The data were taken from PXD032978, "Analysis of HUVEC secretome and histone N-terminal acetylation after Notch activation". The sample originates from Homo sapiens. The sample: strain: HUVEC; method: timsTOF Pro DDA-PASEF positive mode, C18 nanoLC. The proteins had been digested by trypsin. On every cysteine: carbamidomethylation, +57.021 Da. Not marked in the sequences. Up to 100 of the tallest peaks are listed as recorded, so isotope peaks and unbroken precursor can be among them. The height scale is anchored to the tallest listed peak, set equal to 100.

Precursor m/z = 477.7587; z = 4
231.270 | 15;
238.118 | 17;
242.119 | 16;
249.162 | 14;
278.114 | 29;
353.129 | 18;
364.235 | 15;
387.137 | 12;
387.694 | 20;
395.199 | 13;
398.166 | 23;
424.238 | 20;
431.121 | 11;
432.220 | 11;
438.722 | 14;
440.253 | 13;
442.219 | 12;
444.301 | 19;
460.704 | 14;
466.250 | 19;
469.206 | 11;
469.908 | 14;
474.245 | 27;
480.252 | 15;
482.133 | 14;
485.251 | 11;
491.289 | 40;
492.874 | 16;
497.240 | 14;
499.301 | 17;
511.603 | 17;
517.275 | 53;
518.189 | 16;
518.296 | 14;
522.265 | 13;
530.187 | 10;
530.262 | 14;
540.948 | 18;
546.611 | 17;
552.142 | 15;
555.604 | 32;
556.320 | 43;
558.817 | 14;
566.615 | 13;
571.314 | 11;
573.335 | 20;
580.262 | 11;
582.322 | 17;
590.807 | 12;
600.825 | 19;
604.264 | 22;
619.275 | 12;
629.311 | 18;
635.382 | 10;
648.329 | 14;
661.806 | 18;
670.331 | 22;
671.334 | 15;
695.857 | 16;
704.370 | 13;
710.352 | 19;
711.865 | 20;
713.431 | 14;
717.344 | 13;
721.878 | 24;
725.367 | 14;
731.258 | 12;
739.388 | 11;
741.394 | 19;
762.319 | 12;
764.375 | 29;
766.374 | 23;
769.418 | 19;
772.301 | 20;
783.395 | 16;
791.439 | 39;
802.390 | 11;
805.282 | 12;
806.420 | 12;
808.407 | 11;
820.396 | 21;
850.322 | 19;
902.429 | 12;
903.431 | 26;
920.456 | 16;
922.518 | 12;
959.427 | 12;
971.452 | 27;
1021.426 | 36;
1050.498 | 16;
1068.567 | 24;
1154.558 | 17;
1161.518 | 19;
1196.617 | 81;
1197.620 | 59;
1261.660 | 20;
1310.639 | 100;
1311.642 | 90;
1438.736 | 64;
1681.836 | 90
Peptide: ILAGDKNYITMDELRR
Conf.: 0.90
Precursor error: +6.4 ppm
Explained intensity: 32%
Bond coverage: 8 of 15
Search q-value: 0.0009
Protein match: Alpha-actinin-1 (ACTN1, P12814)
Protein positions: 835-850
Species: Homo sapiens
Measured neutral mass: 1907.006 Da
Order taken from the database: A3-D5, T10-D12, L14-R16
Identified fragments: y3 444.30, y4 573.34, y7 920.46, y8(2+) 517.28, y9 1196.62, y10 1310.64, y11 1438.74, y11(3+) 480.25, y14 1681.84, y4-17 556.32, y6-17 802.39, y7-17 903.43, y9 isotope 1197.62, y10 isotope 1311.64